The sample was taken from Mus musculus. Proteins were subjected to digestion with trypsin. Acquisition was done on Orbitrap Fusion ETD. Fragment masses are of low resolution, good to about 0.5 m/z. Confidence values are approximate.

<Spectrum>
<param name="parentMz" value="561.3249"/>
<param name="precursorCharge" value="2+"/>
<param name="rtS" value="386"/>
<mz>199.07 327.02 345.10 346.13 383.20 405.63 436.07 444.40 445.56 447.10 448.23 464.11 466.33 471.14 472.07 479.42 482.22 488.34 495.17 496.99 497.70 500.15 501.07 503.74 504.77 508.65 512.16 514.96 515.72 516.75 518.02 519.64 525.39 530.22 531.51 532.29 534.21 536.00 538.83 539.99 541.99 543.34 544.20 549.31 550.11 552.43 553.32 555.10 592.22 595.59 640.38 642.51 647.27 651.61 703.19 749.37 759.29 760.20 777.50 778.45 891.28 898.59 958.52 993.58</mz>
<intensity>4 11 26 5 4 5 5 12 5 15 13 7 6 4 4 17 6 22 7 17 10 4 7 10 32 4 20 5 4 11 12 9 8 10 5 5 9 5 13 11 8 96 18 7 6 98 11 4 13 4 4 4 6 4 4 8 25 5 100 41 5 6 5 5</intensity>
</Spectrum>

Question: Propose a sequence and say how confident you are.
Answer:
  LIREQHPTK [99%]

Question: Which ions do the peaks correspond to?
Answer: 345.10: y3 | 482.22: y4 | 504.77: y8(2+) | 383.20: b3 | 512.16: b4 | 640.38: b5 | 777.50: b6 | 488.34: b8(2+) | 327.02: y3-H2O | 464.11: y4-H2O | 592.22: y5-H2O | 495.17: b4-NH3 | 759.29: b6-H2O | 958.52: b8-NH3 | 199.07: a2 | 749.37: a6 | 552.43: parent-H2O(2+) | 778.45: b6 13C